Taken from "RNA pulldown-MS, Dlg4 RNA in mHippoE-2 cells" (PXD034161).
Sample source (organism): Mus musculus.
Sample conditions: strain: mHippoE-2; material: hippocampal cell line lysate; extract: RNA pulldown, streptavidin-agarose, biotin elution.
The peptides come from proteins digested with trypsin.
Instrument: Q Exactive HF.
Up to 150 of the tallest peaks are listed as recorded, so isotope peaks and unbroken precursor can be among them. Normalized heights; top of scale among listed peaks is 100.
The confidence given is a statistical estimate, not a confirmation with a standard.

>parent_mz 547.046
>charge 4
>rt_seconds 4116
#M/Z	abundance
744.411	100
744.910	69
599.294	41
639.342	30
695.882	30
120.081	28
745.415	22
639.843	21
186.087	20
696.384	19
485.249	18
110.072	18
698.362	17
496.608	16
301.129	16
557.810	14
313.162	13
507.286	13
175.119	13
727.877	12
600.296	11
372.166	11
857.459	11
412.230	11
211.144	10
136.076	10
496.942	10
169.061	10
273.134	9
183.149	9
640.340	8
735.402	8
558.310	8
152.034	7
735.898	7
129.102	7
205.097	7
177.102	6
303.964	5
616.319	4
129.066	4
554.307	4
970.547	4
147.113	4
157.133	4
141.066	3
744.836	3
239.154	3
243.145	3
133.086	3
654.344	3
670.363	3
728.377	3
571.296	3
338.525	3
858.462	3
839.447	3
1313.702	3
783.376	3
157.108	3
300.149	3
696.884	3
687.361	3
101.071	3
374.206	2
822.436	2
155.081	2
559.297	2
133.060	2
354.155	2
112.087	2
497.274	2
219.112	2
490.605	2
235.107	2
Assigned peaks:
| m/z | ion |
|---|---|
| 175.12 | y1 |
| 507.29 | y8^2 |
| 338.53 | y8^3 |
| 557.81 | y9^2 |
| 639.34 | y10^2 |
| 695.88 | y11^2 |
| 744.41 | y12^2 |
| 496.61 | y12^3 |
| 301.13 | b2 |
| 372.17 | b3 |
| 485.25 | b4 |
| 599.29 | b5 |
| 300.15 | b5^2 |
| 698.36 | b6 |
| 157.11 | y1-18 |
| 687.36 | y11-17^2 |
| 735.40 | y12-18^2 |
| 354.16 | b3-18 |
| 273.13 | a2 |
| 571.30 | a5 |
| 670.36 | a6 |
| 183.15 | internal-PL-28 |
| 211.14 | internal-PL |
| 235.11 | internal-YA |
| 374.21 | internal-PLY |
| 110.07 | Imm-H |
| 112.09 | Imm-R-17 |
| 120.08 | Imm-F |
| 136.08 | Imm-Y |
| 496.94 | y12^3+i |
| 497.27 | y12^3+2i |
| 558.31 | y9^2+i |
| 600.30 | b5+i |
| 639.84 | y10^2+i |
| 640.34 | y10^2+2i |
| 696.38 | y11^2+i |
| 696.88 | y11^2+2i |
| 735.90 | y12-18^2+i |
| 744.91 | y12^2+i |
| 745.42 | y12^2+2i |
Call: HYALNVPLYTHFTSPIRR [secure]
PTMs: none; Elemental formula: C102H153N29O25; Monoisotopic mass: 2184.1592 Da; Share of listed intensity explained: 77%; Bond coverage: 10 of 17; Source protein: DIS3-like exonuclease 2 (Dis3l2, Q8CI75); Residues: 686-703; Protein's organism: Mus musculus; Observed mass: 2184.155 Da; Order not fixed by the main ion series: H1-Y2, H11-R17